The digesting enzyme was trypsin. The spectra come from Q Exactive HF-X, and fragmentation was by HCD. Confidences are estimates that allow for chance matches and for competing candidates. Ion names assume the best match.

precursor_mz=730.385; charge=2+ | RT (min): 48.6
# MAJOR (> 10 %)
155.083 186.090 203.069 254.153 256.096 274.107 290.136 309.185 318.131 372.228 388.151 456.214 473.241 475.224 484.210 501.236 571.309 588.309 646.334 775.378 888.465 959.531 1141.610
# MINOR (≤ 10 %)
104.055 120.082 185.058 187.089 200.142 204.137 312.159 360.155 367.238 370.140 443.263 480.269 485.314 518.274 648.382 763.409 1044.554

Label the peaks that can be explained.
y9 = 959.53, y4 = 372.23, b4 = 388.15, b5 = 501.24, b3-18 = 256.10, b2 = 203.07, PVDYL internal = 588.31, b5-17 = 484.21, PVDY internal = 475.22, b3 = 274.11, a5 = 473.24, AN internal = 186.09, y9^2 = 480.27, PVD internal = 312.16, b4-18 = 370.14, y7 = 763.41, y5 = 485.31, b2-18 = 185.06, y2 = 204.14, a4 = 360.16, y6 = 648.38

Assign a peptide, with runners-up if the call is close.
  DSANIPVDYLPAGK: 0.99

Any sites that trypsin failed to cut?
No missed cleavages.

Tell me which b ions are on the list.
b2, b3, b4 and b5.

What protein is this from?
Rqc2 homolog RqcH (rqcH, A0AB35FWZ1, Leuconostoc gelidum), residues 517 to 530; it is shared, with other genes numbering 1.

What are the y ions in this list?
y2, y4, y5, y6, y7 and y9.